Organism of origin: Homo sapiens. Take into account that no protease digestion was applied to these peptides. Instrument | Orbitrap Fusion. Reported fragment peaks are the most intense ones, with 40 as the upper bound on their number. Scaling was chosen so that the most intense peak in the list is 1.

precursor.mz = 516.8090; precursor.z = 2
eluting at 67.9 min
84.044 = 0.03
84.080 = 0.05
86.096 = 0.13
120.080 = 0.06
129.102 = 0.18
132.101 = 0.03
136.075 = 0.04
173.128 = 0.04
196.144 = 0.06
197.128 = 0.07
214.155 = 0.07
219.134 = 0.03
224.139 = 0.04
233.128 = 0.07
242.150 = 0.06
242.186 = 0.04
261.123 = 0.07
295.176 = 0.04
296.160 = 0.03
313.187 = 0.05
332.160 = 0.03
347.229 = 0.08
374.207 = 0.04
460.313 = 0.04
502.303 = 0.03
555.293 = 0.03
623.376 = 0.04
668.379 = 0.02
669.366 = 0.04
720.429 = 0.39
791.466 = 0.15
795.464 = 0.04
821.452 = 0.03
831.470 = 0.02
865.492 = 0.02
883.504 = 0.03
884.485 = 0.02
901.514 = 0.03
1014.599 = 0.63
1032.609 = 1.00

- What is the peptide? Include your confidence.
  QLAPYLKSL
P(correct): 99%

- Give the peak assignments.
  132.101 y(1), 219.134 y(2), 347.229 y(3), 460.313 y(4), 623.376 y(5), 720.429 y(6), 791.466 y(7), 242.150 b(2), 313.187 b(3), 901.514 b(8), 224.139 b(2)-H2O, 295.176 b(3)-H2O, 296.160 b(3)-NH3, 555.293 b(5)-H2O, 668.379 b(6)-H2O, 669.366 b(6)-NH3, 883.504 b(8)-H2O, 884.485 b(8)-NH3, 214.155 a(2), 1032.609 precursor, 332.160 APY internal, 374.207 PYL internal, 502.303 PYLK internal, 84.044 immonium Q-NH3, 84.080 immonium K-NH3, 86.096 immonium L/I, 136.075 immonium Y

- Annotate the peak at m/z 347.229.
  The m/z 347.229 peak is y(3), meaning the last 3 residues (KSL), charge 1+.

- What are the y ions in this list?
  y1, y2, y3, y4, y5, y6 and y7.

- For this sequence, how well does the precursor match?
  Calculated m/z: 516.8080; error: +1.9 ppm.

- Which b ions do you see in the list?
  b2, b3 and b8.